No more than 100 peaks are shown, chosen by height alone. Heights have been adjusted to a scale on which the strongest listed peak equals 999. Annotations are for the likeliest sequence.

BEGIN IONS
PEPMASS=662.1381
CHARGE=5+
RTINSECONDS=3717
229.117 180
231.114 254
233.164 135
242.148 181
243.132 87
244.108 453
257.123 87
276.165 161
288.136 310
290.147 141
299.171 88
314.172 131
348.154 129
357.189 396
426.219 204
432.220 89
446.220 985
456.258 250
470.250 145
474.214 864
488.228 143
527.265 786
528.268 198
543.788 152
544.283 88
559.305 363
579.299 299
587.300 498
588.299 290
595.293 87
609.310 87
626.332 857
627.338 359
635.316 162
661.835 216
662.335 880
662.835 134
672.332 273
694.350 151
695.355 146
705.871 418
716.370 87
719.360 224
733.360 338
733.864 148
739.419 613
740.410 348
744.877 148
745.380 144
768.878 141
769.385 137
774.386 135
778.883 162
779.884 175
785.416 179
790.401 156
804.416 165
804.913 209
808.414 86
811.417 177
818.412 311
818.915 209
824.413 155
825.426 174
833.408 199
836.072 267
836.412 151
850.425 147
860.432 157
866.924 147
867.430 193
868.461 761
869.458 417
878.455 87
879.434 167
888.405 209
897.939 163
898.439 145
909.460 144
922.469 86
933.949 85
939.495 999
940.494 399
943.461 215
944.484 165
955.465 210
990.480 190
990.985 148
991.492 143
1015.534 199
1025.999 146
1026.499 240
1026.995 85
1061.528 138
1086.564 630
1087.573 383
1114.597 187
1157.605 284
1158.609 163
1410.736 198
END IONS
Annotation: 426.219 (y3 +NHR), 527.265 (y4 +T), 626.332 (y5 +V), 739.419 (y6 +L), 868.461 (y7 +E), 939.495 (y8 +A), 470.250 (y8^2+), 1086.564 (y9 +F), 543.788 (y9^2+), 1157.605 (y10 +A), 579.299 (y10^2+), 779.884 (y14^2+), 1114.597 (b11), 716.370 (b14^2+ +PGY), 744.877 (b15^2+ +G), 818.412 (b16^2+ +F), 609.310 (y5-NH3), 922.469 (y8-NH3), 909.460 (b18-H2O^2+), 257.123 (internal NAA), 290.147 (internal AAF), 314.172 (internal AEL), 348.154 (internal FAE), 635.316 (internal PGYGFL), 528.268 (y4 isotope), 627.338 (y5 isotope), 745.380 (b15^2+ isotope), 818.915 (b16^2+ isotope), 869.458 (y7 isotope), 940.494 (y8 isotope), 1087.573 (y9 isotope), 1158.609 (y10 isotope)
Hits:
1) VALDTGVHAIHPGYGFLSENAAFAELVTNHR | 0.99
PTMs: none
Molecular formula: C149H224N42O44
Monoisotopic mass: 3305.6582 Da
Precursor error: -1.2 ppm
Share of listed intensity explained: 39%
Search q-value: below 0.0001
From protein: Biotin carboxylase (PTTT1_LOCUS44121, A0A8J9SUM0)
Taxon: Phaeodactylum tricornutum
Measured neutral mass: 3305.654 Da
Stretches of unproven order: V1-H11, P12-Y14, S18-A21, N29-R31

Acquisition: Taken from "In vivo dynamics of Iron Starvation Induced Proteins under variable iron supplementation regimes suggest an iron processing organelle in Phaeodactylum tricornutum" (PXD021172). Species: Phaeodactylum tricornutum. Conditions of this sample: material: cells. For digestion, trypsin was used. Spectra were acquired on Q Exactive Plus.